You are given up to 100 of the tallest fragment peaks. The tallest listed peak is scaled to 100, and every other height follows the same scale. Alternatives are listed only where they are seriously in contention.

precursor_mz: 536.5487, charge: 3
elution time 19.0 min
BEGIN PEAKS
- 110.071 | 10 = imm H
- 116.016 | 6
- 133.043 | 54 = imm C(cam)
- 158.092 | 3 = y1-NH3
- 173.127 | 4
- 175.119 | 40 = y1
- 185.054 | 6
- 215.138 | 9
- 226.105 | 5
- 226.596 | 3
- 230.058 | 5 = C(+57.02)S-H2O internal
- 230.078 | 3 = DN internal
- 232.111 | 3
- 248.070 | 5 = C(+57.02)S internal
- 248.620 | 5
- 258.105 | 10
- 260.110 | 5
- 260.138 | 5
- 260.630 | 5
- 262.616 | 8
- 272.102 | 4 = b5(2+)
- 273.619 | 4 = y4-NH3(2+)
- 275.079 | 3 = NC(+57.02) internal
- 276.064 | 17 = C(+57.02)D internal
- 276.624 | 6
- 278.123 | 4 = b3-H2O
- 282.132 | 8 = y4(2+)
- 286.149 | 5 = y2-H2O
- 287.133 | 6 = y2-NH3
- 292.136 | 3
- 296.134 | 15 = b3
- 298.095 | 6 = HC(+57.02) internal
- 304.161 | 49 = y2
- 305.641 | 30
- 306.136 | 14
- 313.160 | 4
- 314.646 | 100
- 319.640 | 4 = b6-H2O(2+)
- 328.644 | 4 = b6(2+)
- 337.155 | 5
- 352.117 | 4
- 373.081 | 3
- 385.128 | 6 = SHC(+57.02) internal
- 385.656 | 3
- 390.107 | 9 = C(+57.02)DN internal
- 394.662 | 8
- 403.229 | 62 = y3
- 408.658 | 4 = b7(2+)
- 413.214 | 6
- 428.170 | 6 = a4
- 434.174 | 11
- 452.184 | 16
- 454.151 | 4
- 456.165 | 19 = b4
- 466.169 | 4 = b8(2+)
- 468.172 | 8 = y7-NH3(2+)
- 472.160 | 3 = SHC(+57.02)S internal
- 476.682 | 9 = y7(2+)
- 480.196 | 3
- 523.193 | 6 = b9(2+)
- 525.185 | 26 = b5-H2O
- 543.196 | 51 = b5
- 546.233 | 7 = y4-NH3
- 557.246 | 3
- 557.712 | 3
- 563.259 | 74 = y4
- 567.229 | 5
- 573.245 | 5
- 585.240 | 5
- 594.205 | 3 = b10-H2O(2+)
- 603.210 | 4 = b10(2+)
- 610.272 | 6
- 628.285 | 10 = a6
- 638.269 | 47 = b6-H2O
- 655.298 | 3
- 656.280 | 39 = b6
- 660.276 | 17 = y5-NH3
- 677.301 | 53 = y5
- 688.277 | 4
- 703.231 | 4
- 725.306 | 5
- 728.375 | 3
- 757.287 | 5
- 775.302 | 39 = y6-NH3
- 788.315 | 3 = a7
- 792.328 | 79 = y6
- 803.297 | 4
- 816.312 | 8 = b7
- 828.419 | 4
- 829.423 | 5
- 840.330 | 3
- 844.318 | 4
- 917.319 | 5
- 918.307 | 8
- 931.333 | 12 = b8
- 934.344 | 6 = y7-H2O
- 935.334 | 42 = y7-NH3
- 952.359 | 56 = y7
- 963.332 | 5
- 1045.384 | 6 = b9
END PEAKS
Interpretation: ASHC(+57.02)SIC(+57.02)DNC(+57.02)VER - firm
Elemental formula: C60H98N22O24S3 | Monoisotopic mass: 1606.6286 Da | Mass error: -2.7 ppm | Explained intensity: 72% | Order not fixed by the main ion series: A1-H3

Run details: Conditions of this sample: run type: standard. Note that fragmentation was by HCD. No biological sample was used; the peptides were synthesised.